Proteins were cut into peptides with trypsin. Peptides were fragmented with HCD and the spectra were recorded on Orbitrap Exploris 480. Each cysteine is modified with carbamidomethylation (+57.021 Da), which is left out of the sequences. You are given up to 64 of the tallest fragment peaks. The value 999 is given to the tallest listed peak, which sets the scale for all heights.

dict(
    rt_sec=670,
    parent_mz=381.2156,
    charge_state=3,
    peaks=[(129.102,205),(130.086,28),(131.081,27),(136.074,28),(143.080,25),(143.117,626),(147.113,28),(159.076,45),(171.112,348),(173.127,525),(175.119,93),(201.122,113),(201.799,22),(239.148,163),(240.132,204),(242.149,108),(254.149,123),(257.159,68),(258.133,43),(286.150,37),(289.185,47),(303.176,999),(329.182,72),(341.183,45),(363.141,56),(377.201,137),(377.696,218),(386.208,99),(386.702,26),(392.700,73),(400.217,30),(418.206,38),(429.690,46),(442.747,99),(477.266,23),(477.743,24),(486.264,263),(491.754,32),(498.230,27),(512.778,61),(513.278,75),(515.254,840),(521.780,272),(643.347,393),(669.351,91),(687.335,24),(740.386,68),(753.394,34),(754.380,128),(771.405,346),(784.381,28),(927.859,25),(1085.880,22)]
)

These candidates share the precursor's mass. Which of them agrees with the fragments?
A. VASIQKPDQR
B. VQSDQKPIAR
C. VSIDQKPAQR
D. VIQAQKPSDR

Pick A, VASIQKPDQR. b and y ions with a match: 12 for A, 2 for B, 3 for C and 2 for D.

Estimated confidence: 99%
Fragment annotation:
internal AS-CO	131.08
a2	143.12
internal AS	159.08
b2	171.11
internal SI-CO	173.13
y1	175.12
internal SI	201.12
b3-H2O	240.13
internal IQ	242.15
internal QK	257.16
y4++	258.13
y2-NH3	286.15
y2	303.18
internal SIQ	329.18
y6-H2O++	377.20
y6-NH3++	377.70
y6++	386.21
internal ASIQ	400.22
y3	418.21
y7++	442.75
y8-H2O++	477.27
y8-NH3++	477.74
y8++	486.26
y4-NH3	498.23
y9-H2O++	512.78
y9-NH3++	513.28
y4	515.25
y9++	521.78
y5	643.35
y6-H2O	753.39
y6-NH3	754.38
y6	771.41